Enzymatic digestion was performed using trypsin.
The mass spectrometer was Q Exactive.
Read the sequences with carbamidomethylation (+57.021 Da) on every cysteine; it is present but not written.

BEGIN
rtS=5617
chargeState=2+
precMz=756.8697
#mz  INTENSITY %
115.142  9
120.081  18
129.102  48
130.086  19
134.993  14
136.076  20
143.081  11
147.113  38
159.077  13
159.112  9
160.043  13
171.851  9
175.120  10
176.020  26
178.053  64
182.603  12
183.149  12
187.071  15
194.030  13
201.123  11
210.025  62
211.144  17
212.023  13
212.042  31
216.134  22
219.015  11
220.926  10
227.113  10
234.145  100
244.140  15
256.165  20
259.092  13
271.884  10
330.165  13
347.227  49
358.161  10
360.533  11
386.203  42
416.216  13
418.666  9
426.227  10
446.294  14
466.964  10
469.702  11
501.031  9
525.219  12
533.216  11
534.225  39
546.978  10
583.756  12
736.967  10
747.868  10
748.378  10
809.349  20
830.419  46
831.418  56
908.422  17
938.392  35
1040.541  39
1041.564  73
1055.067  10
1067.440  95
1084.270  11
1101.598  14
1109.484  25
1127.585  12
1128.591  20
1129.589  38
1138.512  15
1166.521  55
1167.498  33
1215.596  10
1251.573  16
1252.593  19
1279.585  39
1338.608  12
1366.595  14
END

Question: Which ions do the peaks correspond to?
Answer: 234.145 y2 | 1067.440 b8 | 1166.521 b9 | 347.227 y3 | 129.102 y1-H2O | 1279.585 b10 | 534.225 b8++ | 147.113 y1 | 938.392 b7 | 216.134 y2-H2O | 136.076 immonium Y | 809.349 b6 | 130.086 y1-NH3 | 1252.593 y10-NH3 | 1251.573 y10-H2O | 244.140 b2 | 1138.512 a9 | 446.294 y4 | 525.219 b8-H2O++ | 583.756 b9++ | 469.702 b7++ | 533.216 b4 | 227.113 b2-NH3 | 358.161 int(EEV) | 747.868 p-H2O++

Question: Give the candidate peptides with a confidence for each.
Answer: SRCEYLEEVLSK
Match confidence: 99%

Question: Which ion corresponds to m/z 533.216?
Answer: m/z: 533.216 | Ion: b4 | Description: the first 4 residues (SRCE), charge 1+